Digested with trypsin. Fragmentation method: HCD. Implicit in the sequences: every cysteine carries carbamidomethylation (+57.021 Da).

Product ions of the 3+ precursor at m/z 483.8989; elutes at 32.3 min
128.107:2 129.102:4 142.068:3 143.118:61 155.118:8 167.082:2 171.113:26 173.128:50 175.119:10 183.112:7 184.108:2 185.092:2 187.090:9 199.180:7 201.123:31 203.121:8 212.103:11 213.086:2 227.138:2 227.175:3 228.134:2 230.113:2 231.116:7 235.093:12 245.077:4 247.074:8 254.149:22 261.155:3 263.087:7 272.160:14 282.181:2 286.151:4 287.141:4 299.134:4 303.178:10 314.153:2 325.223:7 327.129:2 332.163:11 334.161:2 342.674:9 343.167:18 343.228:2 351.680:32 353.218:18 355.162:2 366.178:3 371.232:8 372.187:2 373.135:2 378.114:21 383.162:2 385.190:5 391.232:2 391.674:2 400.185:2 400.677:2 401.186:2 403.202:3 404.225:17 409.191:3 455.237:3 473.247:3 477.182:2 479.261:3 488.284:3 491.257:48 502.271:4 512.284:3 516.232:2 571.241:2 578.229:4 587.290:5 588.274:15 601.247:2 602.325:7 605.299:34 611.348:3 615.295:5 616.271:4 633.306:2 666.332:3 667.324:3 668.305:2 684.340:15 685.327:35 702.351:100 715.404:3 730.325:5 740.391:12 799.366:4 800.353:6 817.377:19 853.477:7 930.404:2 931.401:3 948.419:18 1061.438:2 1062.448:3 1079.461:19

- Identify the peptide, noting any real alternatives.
  AVTVMMDPNSTQR [0.99]

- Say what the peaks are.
  702.351	y6
143.118	a2
173.128	VT-CO internal
491.257	y4
685.327	y6-NH3
605.299	y5
351.680	y6(2+)
201.123	VT internal
171.113	b2
254.149	b3-H2O
378.114	MMD internal
1079.461	y9
817.377	y7
343.167	y6-NH3(2+)
948.419	y8
353.218	b4-H2O
404.225	y3
588.274	y5-NH3
684.340	y6-H2O
272.160	b3
235.093	MM-CO internal
212.103	PN internal
332.163	TVM internal
175.119	y1
303.178	y2
342.674	y6-H2O(2+)
371.232	b4
203.121	VM-CO internal
247.074	MD internal
183.112	VT-H2O internal
231.116	VM internal
263.087	MM internal
800.353	y7-NH3
615.295	b6-H2O
587.290	y5-H2O
730.325	b7-H2O
799.366	y7-H2O
286.151	y2-NH3
502.271	b5
299.134	PNS internal
409.191	y7(2+)
473.247	y4-H2O
931.401	y8-H2O isotope
930.404	y8-H2O
400.677	y7-NH3(2+)
314.153	TVM-H2O internal
477.182	VMMD internal
184.108	PN-CO internal
185.092	DP-CO internal
633.306	b6
400.185	y7-H2O(2+)
230.113	TQ internal
327.129	DPN internal
213.086	DP internal